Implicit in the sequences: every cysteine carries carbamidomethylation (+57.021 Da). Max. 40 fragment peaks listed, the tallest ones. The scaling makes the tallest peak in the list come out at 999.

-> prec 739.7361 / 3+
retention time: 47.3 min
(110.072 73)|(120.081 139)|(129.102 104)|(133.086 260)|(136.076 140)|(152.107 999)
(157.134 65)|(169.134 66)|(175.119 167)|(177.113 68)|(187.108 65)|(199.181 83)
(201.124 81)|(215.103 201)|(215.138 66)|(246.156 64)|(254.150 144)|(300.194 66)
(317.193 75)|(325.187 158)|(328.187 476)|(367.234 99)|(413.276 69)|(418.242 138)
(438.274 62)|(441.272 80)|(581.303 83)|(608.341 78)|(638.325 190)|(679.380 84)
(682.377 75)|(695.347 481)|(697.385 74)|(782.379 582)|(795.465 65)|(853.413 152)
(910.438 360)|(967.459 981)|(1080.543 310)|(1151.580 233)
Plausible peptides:
#1 VDIITGTLGK(+68.03)ALGGASGGYTAAR, secure
Elemental formula: C97H161N27O32
Calculated mass: 2216.1801 Da
Intensity explained: 72%
Backbone bonds with an ion: 16 of 22
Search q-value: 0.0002
Source protein: 2-amino-3-ketobutyrate coenzyme A ligase (kbl, P0AB78)
Location: 235-257
Species: Escherichia coli
Measured neutral mass: 2216.186 Da
Residues whose order the peaks leave open: V1-D2, T5-K10
Identified fragments: 175.119 is y1; 246.156 is y2; 317.193 is y3; 418.242 is y4; 581.303 is y5; 638.325 is y6; 695.347 is y7; 782.379 is y8; 853.413 is y9; 910.438 is y10; 967.459 is y11; 1080.543 is y12; 1151.580 is y13; 215.103 is b2; 328.187 is b3; 441.272 is b4; 682.377 is b7-H2O; 795.465 is b8-H2O; 187.108 is a2; 300.194 is a3; 413.276 is a4; 215.138 is int(IT); 254.150 is int(GK(+68.03)); 325.187 is int(GK(+68.03)A); 367.234 is int(LGK(+68.03)); 438.274 is int(LGK(+68.03)A); 136.076 is immonium Y

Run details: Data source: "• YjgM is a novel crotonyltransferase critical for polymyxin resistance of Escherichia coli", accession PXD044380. Species: Escherichia coli. Recorded for this sample: material: whole-cell protein; genotype: wild type; extract: crotonyl-lysine peptide enrichment. The peptides come from proteins digested with trypsin. Run on Q Exactive, fragmented with HCD.